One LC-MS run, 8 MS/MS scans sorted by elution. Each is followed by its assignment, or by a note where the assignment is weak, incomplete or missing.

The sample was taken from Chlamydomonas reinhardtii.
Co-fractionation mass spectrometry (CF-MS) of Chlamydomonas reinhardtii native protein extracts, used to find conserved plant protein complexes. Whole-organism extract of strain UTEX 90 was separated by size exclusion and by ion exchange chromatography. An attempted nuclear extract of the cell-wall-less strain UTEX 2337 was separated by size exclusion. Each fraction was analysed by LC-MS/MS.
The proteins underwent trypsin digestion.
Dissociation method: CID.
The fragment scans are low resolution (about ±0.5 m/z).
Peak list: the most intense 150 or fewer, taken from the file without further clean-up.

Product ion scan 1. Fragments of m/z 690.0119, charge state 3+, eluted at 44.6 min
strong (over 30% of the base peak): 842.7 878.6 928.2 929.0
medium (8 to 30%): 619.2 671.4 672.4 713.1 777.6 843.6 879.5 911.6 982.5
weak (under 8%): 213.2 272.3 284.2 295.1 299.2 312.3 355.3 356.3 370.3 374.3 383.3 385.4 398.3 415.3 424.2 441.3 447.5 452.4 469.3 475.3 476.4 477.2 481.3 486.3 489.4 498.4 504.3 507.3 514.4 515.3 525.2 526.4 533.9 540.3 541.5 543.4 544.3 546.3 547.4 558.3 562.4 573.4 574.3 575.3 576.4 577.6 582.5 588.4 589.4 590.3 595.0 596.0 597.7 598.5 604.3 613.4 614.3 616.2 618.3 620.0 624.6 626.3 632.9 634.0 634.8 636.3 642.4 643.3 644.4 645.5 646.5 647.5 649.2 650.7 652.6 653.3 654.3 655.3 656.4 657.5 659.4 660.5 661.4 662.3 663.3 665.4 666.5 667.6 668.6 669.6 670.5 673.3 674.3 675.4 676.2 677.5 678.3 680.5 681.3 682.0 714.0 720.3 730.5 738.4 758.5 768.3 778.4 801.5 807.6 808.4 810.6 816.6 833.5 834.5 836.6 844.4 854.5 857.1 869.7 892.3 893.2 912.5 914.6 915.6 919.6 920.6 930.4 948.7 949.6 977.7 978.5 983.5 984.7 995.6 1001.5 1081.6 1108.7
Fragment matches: y5 (575.3), y9 2+ (533.9), y11 2+ +LS (634.0), y12 2+ +A (669.6), y13 2+ +S (713.1), y14 2+ +E (777.6), y15 2+ +M (842.7), y16 2+ +A (878.6), y17 2+ +V (928.2), y17 3+ (619.2), y18 2+ +V (977.7), b2 +LV (213.2), b3 +V (312.3), b4 +A (383.3), b6 +ME (643.3), b17 2+ (911.6), a3 (284.2), y5 iso1 (576.4)
Match: LVVAMESALSDGRYEEAAR with an M+1 precursor [secure, 99%]
Molecular formula: C87H143N25O31S; Explained intensity: 42%; Bond coverage: 11 of 18; From protein: Uncharacterized protein (CHLRE_16g688302v5, A8JAH7); Neutral mass: 2067.014 Da (M+1 peak)

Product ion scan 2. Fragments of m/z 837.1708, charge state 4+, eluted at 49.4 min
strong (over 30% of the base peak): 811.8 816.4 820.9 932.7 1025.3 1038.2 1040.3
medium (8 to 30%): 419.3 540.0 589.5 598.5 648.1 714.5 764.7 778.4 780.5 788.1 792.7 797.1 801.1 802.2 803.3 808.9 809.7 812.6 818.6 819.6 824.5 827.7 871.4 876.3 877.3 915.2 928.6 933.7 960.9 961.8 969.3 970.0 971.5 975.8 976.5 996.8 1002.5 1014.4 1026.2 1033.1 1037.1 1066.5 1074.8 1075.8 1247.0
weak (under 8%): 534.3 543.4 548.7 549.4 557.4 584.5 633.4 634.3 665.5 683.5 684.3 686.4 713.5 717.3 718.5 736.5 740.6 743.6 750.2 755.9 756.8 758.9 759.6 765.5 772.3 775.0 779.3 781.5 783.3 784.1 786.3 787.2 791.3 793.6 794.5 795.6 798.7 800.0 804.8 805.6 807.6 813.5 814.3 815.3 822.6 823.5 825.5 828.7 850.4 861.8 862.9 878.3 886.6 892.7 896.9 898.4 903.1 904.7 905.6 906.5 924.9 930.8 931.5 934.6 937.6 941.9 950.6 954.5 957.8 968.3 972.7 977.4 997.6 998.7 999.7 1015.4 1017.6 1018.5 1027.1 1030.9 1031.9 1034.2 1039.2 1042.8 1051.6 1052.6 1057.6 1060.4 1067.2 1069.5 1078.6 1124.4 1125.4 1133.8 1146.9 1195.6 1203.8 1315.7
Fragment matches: y3 +LMR (419.3), y4 +D (534.3), y5 +V (633.4), y6 +F (780.5), y9 +TLG (1051.6), y14 2+ (811.8), y15 2+ +E (876.3), y16 2+ +L (932.7), y17 2+ +K (996.8), y18 2+ +G (1025.3), y19 2+ +V (1074.8), y23 2+ (1247.0), y24 3+ +H (877.3), y29 3+ (1037.1), b7 (714.5), b12 (1195.6), b12 2+ (598.5), b13 2+ +V (648.1), b16 2+ +GKL (797.1), b28 3+ (975.8), b16-H2O 2+ (788.1), y6 iso1 (781.5), y9 iso1 (1052.6)
Match: M(+15.99)SGGDHLHSGTVVGKLEGEREVTLGFVDLMR with an M+3 precursor [secure, 98%]
Molecular formula: C142H232N42O47S2; Explained intensity: 24%; Bond coverage: 14 of 30; From protein: Ribulose bisphosphate carboxylase large chain (rbcL, P00877); Neutral mass: 3344.654 Da (M+3 peak)

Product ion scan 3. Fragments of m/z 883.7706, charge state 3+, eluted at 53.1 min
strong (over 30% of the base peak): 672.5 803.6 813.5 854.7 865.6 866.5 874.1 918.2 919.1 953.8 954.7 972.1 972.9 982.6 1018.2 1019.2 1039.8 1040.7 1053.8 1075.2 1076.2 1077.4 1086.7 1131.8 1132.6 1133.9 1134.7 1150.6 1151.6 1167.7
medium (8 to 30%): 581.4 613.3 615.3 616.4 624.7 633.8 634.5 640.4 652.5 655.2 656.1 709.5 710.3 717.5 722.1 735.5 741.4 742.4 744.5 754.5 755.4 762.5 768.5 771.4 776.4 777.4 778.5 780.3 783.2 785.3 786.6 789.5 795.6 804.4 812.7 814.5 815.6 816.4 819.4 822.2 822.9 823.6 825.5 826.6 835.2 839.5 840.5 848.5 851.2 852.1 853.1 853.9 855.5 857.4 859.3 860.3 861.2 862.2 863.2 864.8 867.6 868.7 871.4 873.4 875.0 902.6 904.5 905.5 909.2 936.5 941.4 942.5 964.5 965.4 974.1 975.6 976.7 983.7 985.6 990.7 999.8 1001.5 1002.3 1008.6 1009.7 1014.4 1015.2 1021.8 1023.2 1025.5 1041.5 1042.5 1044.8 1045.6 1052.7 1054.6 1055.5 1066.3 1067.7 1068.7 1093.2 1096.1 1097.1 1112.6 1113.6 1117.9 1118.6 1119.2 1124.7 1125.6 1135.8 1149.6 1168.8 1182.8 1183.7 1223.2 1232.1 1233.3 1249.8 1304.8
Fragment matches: y6 (640.4), y7 +T (741.4), y8 +Y (904.5), y9 +A (975.6), y10 +H (1112.6), y12 2+ +C(+57.02)A (672.5), y13 2+ +V (722.1), y14 2+ +Y (803.6), y17 2+ +AGT (918.2), y19 2+ +EA (1018.2), y20 2+ +A (1053.8), b6 (613.3), b7 +E (742.4), b8 +A (813.5), b10 +AG (941.4), y18 2+ or b18 2+ (953.8), b8 iso1 (814.5), b10 iso1 (942.5), y9 iso1 (976.7), y10 iso1 (1113.6)
Match: AIVEEAEAAGTYVC(+57.02)AHAYTPAAILR with an M+2 precursor [probable, 90%]
Molecular formula: C117H183N31O37S; Explained intensity: 18%; Bond coverage: 13 of 24; From protein: Amidohydrolase-related domain-containing protein (CHLRE_02g147700v5, A0A2K3E3L6); Neutral mass: 2648.290 Da (M+2 peak)

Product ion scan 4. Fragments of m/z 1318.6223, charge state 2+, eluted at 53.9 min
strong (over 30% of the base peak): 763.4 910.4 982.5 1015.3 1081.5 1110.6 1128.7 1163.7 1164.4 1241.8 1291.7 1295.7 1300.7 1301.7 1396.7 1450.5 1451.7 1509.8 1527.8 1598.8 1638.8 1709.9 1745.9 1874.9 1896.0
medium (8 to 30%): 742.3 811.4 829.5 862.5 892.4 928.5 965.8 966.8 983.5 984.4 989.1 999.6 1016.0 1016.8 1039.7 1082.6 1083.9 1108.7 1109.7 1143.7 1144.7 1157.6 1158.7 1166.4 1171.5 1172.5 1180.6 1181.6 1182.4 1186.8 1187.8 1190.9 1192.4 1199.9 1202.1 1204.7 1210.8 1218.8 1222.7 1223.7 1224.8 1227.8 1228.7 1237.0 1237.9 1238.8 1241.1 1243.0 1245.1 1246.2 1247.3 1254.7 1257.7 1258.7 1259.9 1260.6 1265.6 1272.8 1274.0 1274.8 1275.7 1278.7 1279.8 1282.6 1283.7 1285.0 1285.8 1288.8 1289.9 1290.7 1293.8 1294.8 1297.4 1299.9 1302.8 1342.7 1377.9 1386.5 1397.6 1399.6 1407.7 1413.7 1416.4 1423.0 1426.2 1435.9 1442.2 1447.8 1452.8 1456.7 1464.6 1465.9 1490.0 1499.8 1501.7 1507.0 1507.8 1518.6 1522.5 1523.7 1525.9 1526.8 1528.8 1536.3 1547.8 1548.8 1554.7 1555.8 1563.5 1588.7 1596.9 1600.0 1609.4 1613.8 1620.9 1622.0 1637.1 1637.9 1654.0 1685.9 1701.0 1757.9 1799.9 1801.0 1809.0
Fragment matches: y9 (982.5), y10 +V (1081.5), y11 +V (1180.6), y12 +L (1293.8), y16 (1685.9), y17 +N (1799.9), b12 (1241.8), b13 +T (1342.7), b15 +LV (1554.7), b16 +V (1654.0), y9 iso1 (983.5), y10 iso1 (1082.6), b12 iso1 (1243.0), y12 iso1 (1294.8), b15 iso1 (1555.8), y17 iso1 (1801.0)
Match: GEVSSTQFNYAGTLVVSGSIDC(+57.02)TSR with an M+1 precursor [favoured, 75%]
Neutral mass: 2635.230 Da (M+1 peak)

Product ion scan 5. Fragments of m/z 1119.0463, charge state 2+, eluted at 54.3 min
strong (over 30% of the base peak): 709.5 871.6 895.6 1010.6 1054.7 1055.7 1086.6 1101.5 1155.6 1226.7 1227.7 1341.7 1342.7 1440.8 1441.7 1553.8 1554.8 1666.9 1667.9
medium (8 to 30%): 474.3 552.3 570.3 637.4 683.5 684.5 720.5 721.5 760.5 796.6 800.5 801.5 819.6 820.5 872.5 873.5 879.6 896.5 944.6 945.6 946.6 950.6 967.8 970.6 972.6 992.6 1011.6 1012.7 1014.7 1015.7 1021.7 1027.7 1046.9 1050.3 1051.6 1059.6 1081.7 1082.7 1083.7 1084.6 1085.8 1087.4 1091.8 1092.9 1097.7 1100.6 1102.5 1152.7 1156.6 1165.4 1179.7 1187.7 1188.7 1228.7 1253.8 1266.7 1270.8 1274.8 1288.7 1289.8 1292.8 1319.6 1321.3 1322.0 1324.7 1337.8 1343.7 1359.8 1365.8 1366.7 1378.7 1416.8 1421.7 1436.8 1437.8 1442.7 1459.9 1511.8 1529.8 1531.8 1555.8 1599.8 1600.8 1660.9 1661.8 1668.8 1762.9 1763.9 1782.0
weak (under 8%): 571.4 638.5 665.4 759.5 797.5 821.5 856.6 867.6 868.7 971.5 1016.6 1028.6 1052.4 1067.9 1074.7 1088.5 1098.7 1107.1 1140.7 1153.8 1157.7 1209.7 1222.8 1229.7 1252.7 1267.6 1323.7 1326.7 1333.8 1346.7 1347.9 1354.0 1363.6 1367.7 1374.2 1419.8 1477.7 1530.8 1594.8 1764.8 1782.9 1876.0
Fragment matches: y4 (474.3), y5 +Y (637.4), y6 +Y (800.5), y7 +A (871.6), y8 +V (970.6), y9 +N (1084.6), y10 +A (1155.6), y11 +A (1226.7), y12 +D (1341.7), y13 +V (1440.8), y14 +L (1553.8), y15 +I (1666.9), y16 +D (1782.0), y18 2+ +PY (1021.7), y19 2+ +G (1050.3), b5 (570.3), b6 +I (683.5), b7 +L (796.6), b8 +V (895.6), b9 +D (1010.6), b10 +A (1081.7), b11 +A (1152.7), b12 +N (1266.7), b13 +V (1365.8), b14 +A (1436.8), b15 +Y (1599.8), b16 +Y (1762.9), y11-NH3 (1209.7), y12-H2O (1323.7), y12-NH3 (1324.7), b5-H2O (552.3), b6-H2O (665.4), b9-H2O (992.6), b13-H2O (1347.9), b14-NH3 (1419.8), a8 (867.6), b5 iso1 (571.4), y5 iso1 (638.5), b6 iso1 (684.5), b7 iso1 (797.5), y6 iso1 (801.5), y7 iso1 (872.5), b8 iso1 (896.5), y8 iso1 (971.5), b9 iso1 (1011.6), b10 iso1 (1082.7), b11 iso1 (1153.8), y10 iso1 (1156.6), y11 iso1 (1227.7), b12 iso1 (1267.6), y12 iso1 (1342.7), b13 iso1 (1366.7), b14 iso1 (1437.8), y13 iso1 (1441.7), y14 iso1 (1554.8), b15 iso1 (1600.8), y15 iso1 (1667.9), b16 iso1 (1763.9), y16 iso1 (1782.9)
Match: HGPYDILVDAANVAYYGQNR with an M+1 precursor [secure, 99%]
Molecular formula: C100H146N28O31; Explained intensity: 54%; Bond coverage: 15 of 19; From protein: Mitochondrial ribonuclease P catalytic subunit (CHLRE_13g563850v5, A0A2K3CZ39); Neutral mass: 2236.078 Da (M+1 peak)

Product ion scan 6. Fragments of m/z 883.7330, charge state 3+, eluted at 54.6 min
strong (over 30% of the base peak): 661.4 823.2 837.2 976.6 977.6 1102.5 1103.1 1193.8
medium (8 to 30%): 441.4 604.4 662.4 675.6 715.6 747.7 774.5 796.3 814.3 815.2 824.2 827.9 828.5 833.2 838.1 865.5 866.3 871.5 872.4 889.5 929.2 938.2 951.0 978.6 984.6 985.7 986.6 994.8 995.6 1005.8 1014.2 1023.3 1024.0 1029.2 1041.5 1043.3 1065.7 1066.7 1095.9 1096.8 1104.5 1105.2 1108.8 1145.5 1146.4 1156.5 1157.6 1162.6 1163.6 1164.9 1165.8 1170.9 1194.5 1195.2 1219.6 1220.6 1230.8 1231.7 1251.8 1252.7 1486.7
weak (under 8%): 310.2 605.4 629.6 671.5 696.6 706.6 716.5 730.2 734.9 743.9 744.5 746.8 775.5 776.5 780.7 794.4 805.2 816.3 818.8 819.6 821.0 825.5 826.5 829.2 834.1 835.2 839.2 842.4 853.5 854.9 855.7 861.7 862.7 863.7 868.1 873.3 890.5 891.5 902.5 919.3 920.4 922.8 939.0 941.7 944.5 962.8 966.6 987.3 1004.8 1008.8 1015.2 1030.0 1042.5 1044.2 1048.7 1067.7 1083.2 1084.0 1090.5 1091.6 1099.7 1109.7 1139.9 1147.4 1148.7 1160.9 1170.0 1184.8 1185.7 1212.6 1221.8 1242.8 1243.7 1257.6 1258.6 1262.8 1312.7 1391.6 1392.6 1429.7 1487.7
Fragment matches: y2 +YK (310.2), y3 +M (441.4), y4 +Y (604.4), y5 +G (661.4), y6 +I (774.5), y7 +D (889.5), y8 +S (976.6), y9 +W (1162.6), y10 +G (1219.6), y12 +GD (1391.6), y15 2+ +GDT (833.2), y19 2+ (1043.3), y20 2+ +M (1108.8), y22 2+ +MI (1230.8), b8 (871.5), b9 +L (984.6), b10 +G (1041.5), b11 +D (1156.5), b12 +T (1257.6), b14 +GD (1429.7), b14 2+ (715.6), b15 +G (1486.7), b15 2+ (743.9), b16 2+ +W (837.2), b18 2+ +SD (938.2), b19 2+ +I (994.8), b20 2+ +G (1023.3), b23 2+ +YMY (1251.8), y9-NH3 (1145.5), b8-H2O (853.5), b9-H2O (966.6), b18-H2O 2+ (929.2), b19-H2O 2+ (985.7), b20-H2O 2+ (1014.2), y4 iso1 (605.4), y5 iso1 (662.4), y6 iso1 (775.5), b8 iso1 (872.4), y7 iso1 (890.5), y8 iso1 (977.6), b10 iso1 (1042.5), y9-NH3 iso1 (1146.4), b11 iso1 (1157.6), y9 iso1 (1163.6), y10 iso1 (1220.6), b12 iso1 (1258.6), y12 iso1 (1392.6), b15 iso1 (1487.7)
Match: STMIMLHGLGDTGDGWSDIGYMYK with an M+1 precursor [secure, 99%]
Molecular formula: C116H174N28O37S3; Explained intensity: 45%; Bond coverage: 18 of 23; From protein: palmitoyl-protein hydrolase (CHLRE_03g164350v5, A0A2K3DWL6); Neutral mass: 2648.177 Da (M+1 peak)

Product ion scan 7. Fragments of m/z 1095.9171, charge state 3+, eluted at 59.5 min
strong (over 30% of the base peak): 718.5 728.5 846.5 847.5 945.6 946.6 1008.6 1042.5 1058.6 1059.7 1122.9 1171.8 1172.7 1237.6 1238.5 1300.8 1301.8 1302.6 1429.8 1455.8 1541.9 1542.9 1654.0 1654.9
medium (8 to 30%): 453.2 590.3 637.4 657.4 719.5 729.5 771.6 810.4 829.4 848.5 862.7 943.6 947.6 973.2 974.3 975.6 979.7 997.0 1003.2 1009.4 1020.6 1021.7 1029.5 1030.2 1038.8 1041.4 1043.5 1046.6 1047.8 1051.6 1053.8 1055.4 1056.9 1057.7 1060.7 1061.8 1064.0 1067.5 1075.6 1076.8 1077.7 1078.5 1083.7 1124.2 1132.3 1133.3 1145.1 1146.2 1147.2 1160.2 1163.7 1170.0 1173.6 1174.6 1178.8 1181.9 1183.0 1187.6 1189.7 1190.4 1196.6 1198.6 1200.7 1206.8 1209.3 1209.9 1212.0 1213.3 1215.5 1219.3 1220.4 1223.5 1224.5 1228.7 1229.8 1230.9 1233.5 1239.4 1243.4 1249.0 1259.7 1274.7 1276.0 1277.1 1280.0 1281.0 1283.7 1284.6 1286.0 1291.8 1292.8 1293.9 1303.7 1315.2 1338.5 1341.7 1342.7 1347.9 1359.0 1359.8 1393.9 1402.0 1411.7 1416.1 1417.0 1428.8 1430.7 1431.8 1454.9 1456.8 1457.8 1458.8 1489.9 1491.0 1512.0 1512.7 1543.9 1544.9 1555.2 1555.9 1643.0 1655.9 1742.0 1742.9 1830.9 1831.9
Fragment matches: y3 +FMR (453.2), y4 +H (590.3), y5 +Q (718.5), y6 +Q (846.5), y7 +V (945.6), y8 +L (1058.6), y9 +L (1171.8), y10 +E (1300.8), y11 +Q(+0.98) (1429.8), y12 +L (1542.9), y14 +TV (1742.9), y17 2+ +IYS (1053.8), y21 2+ (1237.6), y22 2+ +K (1301.8), y23 2+ +N (1359.0), y26 3+ +SGY (1008.6), b7 (810.4), b9 +PI (1020.6), b11 +AS (1178.8), b12 +I (1291.8), b13 +Y (1454.9), b14 +S (1541.9), b14 2+ (771.6), b15 +T (1643.0), b16 +V (1742.0), b24 2+ (1347.9), b26 2+ +HF (1489.9), y5 iso1 (719.5), y6 iso1 (847.5), y7 iso1 (946.6), y8 iso1 (1059.7), b12 iso1 (1292.8), y11 iso1 (1430.7), y12 iso1 (1543.9)
Match: FLSGYNKPIASIYSTVLQ(+0.98)ELLVQQHFMR with an M+2 precursor [uncertain, 55%]; or FLSGYNKPIASIYSTVLQELLVQ(+0.98)QHFMR with an M+2 precursor [outside chance, 15%]; or FLSGYN(+0.98)KPIASIYSTVLQELLVQQHFMR with an M+2 precursor [outside chance, 10%]; or FLSGYNKPIASIYSTVLQELLVQQ(+0.98)HFMR with an M+2 precursor [outside chance, 10%]
From protein: Uncharacterized protein (CHLRE_13g562850v5, A8HR79); Neutral mass: 3284.729 Da (M+2 peak)

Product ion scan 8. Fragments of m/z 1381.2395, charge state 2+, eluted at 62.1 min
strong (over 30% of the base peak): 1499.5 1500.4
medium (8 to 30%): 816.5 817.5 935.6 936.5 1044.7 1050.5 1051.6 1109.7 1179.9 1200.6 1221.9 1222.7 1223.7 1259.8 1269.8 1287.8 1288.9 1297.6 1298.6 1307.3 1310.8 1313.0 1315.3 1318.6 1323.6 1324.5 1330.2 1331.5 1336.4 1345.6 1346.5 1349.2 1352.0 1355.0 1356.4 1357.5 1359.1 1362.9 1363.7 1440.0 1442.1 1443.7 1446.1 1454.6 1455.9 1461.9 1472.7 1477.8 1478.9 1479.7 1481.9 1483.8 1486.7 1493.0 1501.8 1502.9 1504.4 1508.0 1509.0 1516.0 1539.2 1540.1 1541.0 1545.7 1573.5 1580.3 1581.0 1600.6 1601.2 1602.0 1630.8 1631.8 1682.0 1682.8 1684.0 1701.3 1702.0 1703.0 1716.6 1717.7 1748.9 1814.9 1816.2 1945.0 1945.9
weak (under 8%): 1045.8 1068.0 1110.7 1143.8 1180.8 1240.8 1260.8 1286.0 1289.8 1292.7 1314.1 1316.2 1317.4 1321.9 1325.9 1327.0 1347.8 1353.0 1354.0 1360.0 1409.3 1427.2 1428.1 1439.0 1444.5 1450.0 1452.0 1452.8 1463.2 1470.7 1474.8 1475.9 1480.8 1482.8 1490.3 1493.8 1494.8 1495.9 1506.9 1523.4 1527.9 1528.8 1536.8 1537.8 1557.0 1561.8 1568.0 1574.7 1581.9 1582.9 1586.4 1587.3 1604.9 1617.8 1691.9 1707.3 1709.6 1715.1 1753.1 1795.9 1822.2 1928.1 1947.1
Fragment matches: y7 (816.5), y9 +EV (1044.7), y10 +V (1143.8), y11 +G (1200.6), y12 +S (1287.8), y14 +TI (1501.8), y15 +E (1630.8), y16 +A (1702.0), y17 +L (1814.9), b12 (1259.8), b16 (1617.8), b19 +VEV (1945.0), y12-H2O (1269.8), y7 iso1 (817.5), y9 iso1 (1045.8), b12 iso1 (1260.8), y12 iso1 (1288.9), y14 iso1 (1502.9), y15 iso1 (1631.8), y16 iso1 (1703.0), b19 iso1 (1945.9)
Match: NC(+57.02)IAYGPGLLAETISGVEVPFIIQAK with an M+1 precursor [probable, 90%]
Molecular formula: C126H202N30O37S; Explained intensity: 16%; Bond coverage: 9 of 25; Neutral mass: 2760.464 Da (M+1 peak)